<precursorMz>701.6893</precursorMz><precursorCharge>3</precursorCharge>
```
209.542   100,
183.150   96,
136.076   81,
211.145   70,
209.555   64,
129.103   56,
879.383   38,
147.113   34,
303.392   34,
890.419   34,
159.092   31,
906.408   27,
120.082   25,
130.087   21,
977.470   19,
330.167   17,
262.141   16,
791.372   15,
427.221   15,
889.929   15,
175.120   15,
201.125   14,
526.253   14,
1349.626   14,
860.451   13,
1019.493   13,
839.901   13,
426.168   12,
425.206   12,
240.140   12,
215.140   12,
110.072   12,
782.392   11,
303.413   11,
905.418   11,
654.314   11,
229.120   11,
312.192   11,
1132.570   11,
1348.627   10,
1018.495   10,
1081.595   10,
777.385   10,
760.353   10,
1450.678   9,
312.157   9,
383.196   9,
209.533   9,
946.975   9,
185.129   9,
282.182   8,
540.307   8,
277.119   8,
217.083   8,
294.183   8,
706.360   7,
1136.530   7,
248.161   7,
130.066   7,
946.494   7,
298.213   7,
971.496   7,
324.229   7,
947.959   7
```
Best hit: LPLTDLTGC[Carbamidomethyl]LIN[Deamidated]HQTYDK
ID confidence: probable
Theoretical neutral mass: 2102.0354 Da
Share of listed intensity explained: 57%
Cleavages seen: 15 of 17
Organism: Drosophila melanogaster
Annotation: a2 at 183.15, immonium Y at 136.08, b2 at 211.15, y1-H2O at 129.10, y1 at 147.11, y15²⁺ at 890.42, y7 at 906.41, y1-NH3 at 130.09, LTD internal at 330.17, y2 at 262.14, y6 at 791.37, PLTD internal at 427.22, DL-CO internal at 201.13, y4 at 526.25, y11 at 1349.63, y8 at 1019.49, y14²⁺ at 839.90, y3 at 425.21, LT internal at 215.14, immonium H at 110.07, y13²⁺ at 782.39, y5 at 654.31, DL internal at 229.12, PLT internal at 312.19, y9 at 1132.57, y12 at 1450.68, LTD-H2O internal at 312.16, y16²⁺ at 946.98, b5 at 540.31, TD internal at 217.08, PLT-H2O internal at 294.18, b9 at 971.50, b3 at 324.23

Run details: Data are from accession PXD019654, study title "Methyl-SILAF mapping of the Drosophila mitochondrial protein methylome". The analysed material came from Drosophila melanogaster. The peptides result from digestion with trypsin. The method of fragmentation was HCD.